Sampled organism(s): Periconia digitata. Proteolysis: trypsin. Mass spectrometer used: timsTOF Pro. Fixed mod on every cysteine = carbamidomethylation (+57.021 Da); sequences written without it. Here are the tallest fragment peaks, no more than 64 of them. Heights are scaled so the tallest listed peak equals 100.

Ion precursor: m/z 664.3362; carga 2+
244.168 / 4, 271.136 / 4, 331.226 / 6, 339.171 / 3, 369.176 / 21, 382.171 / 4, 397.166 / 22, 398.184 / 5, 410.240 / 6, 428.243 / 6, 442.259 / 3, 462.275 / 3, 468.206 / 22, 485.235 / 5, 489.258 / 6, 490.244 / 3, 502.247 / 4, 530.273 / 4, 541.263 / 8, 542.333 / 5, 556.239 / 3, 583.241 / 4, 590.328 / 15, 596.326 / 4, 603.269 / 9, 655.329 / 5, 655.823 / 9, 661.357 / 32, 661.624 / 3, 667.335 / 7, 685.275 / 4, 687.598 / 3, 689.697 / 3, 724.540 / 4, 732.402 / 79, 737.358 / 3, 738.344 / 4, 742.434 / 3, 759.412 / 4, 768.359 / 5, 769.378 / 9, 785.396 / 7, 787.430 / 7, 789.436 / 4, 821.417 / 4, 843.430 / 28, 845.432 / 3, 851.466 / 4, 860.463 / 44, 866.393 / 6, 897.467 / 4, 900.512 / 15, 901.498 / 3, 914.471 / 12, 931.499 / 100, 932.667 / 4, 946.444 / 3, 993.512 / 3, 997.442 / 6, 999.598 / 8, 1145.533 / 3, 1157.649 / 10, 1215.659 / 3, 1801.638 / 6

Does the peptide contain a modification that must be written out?
Affirmative: cyclisation to pyroglutamate on the N-terminus.

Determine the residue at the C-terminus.
Lysine, K.

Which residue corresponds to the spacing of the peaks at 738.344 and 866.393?
Peak-to-peak difference 128.049; matches glutamine (Q), residue mass 128.059.

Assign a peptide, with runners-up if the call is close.
(-17.03)-QDAVAQAAQMALK, probability 99%

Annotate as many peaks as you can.
- int AQA, 271.14
- y3, 331.23
- a4, 369.18
- b4, 397.17
- y4, 462.28
- b5, 468.21
- y5, 590.33
- precursor-H2O++, 655.33
- precursor-NH3++, 655.82
- y6, 661.36
- y7, 732.40
- b8, 738.34
- y8-NH3, 843.43
- y8, 860.46
- b9, 866.39
- y9-NH3, 914.47
- y9, 931.50
- b10, 997.44